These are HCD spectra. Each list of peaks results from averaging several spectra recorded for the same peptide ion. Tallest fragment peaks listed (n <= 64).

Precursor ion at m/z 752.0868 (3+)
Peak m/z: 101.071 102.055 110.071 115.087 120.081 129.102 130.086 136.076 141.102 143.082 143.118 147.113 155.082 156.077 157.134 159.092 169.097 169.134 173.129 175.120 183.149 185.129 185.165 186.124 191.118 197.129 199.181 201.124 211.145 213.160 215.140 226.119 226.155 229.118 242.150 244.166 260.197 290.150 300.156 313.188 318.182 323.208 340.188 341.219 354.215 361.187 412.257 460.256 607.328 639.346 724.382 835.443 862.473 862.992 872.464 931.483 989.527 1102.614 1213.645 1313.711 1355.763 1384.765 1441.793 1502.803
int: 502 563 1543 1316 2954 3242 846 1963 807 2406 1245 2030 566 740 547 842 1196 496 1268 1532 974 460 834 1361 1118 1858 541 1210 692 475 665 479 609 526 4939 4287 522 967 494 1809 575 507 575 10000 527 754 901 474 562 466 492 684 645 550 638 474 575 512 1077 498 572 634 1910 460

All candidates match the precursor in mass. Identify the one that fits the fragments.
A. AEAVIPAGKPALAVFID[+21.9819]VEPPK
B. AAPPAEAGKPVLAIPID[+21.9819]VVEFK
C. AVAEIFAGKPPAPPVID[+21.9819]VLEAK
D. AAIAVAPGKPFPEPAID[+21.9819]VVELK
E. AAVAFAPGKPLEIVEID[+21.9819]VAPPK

(E)
Matches among the b and y ions: 3 for A, 4 for B, 3 for C, 4 for D and 12 for E.

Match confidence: very strong, 99%
Interpreted peaks: 102.055: imm. E, 115.087: a2, 120.081: imm. F, 129.102: y1-18, 130.086: y1-17, 141.102: internal AP-28, 143.082: b2, 147.113: y1, 155.082: internal PG, 169.097: internal AP, 183.149: internal PL-28, 185.165: internal IV-28, 186.124: internal GK, 201.124: internal VE-28, 211.145: internal PL, 213.160: internal IV, 226.119: internal APG, 226.155: y2-18, 229.118: internal VE, 242.150: b3, 244.166: y2, 290.150: internal AFA, 313.188: b4, 318.182: internal VAF, 323.208: y3-18, 340.188: internal PLE, 341.219: y3, 354.215: internal APGK, 412.257: y4, 460.256: b5, 607.328: y11-18^2+, 872.464: b17^2+, 989.527: y9, 1102.614: y10, 1213.645: y11-18, 1441.793: y13